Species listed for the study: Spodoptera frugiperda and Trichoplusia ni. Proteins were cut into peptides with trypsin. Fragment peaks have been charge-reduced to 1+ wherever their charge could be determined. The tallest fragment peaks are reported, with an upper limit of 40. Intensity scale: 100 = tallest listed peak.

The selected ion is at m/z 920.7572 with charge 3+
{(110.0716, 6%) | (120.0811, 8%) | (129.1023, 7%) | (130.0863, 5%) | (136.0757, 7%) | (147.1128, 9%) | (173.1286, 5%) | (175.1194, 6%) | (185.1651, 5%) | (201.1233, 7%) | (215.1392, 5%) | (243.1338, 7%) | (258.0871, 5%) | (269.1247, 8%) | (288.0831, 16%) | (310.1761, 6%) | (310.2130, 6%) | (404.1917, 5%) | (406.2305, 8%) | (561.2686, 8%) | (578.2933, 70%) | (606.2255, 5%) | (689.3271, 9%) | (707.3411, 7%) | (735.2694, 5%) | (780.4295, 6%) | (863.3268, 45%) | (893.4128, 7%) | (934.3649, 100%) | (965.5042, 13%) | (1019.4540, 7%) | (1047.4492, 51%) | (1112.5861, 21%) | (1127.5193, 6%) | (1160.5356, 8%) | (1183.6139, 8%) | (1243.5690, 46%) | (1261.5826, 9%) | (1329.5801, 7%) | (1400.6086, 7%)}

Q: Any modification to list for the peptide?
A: Yes, this peptide carries acetylation on the N-terminus.

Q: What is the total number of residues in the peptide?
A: It has 24 residues.

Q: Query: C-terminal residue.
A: Lysine [K].

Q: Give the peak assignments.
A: 110.0716 imm. H, 120.0811 imm. F, 129.1023 y1-H2O, 130.0863 y1-NH3, 136.0757 imm. Y, 147.1128 y1, 173.1286 int(TV-CO), 201.1233 int(TV), 215.1392 int(LT), 269.1247 int(PGN), 310.1761 y2, 561.2686 y5-NH3, 578.2933 y5, 606.2255 b5, 689.3271 y6-H2O, 707.3411 y6, 735.2694 b6, 863.3268 b7, 893.4128 y7, 934.3649 b8, 1019.4540 a9, 1047.4492 b9, 1127.5193 y9, 1160.5356 b10, 1243.5690 b11-H2O, 1261.5826 b11, 1329.5801 y11, 1400.6086 y12

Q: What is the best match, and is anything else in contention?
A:
- (ac)-SHHSDEQALLTVASDSFWEPGNYK (99%)

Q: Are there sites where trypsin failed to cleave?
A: None.

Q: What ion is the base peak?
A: The peak at m/z 934.3649 is assigned to b8, which represents the first 8 residues (SHHSDEQA), charge 1+.

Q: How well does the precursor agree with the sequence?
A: The computed m/z is 920.7561; the error is therefore +1.2 ppm.

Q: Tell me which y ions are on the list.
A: y1, y2, y5, y6, y7, y9, y11 and y12.